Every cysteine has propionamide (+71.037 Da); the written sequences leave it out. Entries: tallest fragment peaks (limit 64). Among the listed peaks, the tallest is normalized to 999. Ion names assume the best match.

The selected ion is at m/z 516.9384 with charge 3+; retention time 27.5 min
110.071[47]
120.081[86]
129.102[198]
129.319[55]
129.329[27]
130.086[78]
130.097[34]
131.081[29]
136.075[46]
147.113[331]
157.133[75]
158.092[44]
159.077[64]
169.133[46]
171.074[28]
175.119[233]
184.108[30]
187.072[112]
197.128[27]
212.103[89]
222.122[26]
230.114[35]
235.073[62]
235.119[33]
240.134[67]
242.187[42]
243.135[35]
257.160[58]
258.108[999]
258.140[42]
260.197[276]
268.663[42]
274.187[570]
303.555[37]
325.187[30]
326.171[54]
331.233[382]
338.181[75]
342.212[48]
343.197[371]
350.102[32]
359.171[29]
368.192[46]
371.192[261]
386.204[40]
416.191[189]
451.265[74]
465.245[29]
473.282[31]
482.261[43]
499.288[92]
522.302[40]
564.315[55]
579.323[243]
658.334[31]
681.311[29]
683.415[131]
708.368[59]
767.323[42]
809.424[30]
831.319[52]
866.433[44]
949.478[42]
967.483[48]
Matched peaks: y1 +R = 175.12 | y2 +Y = 338.18 | y3 +L = 451.27 | y4 +A = 522.30 | y5 +G = 579.32 | y6 +E = 708.37 | y7 +T = 809.42 | y8 +G = 866.43 | y9 +T = 967.48 | b2 +EK = 258.14 | b3 +Q = 386.20 | y1-NH3 = 158.09 | y9-H2O = 949.48 | b2-H2O = 240.13 | b3-H2O = 368.19 | b4-H2O = 465.25 | b5-H2O = 564.32 | immonium Y = 136.08
Best candidate: EKQPVTGTEGALYR
Conf.: 99%
Mods: none; Monoisotopic mass: 1547.7944 Da; Error: -0.6 ppm; Share of listed intensity explained: 19%; Bonds covered: 11 of 13; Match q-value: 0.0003; Source protein: LIM and cysteine-rich domains protein 1 (LMCD1, Q17QE2); Species: Bos taurus; Residues the ladder does not order: E1-K2, P4-V5

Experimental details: The sample under study is from Bos taurus. Sample conditions: strain: German Holstein; material: kidney cortex and medulla; medium: total mixed ration, 15% crude protein. The digestion used trypsin. Measurements were performed with Q Exactive HF as the instrument.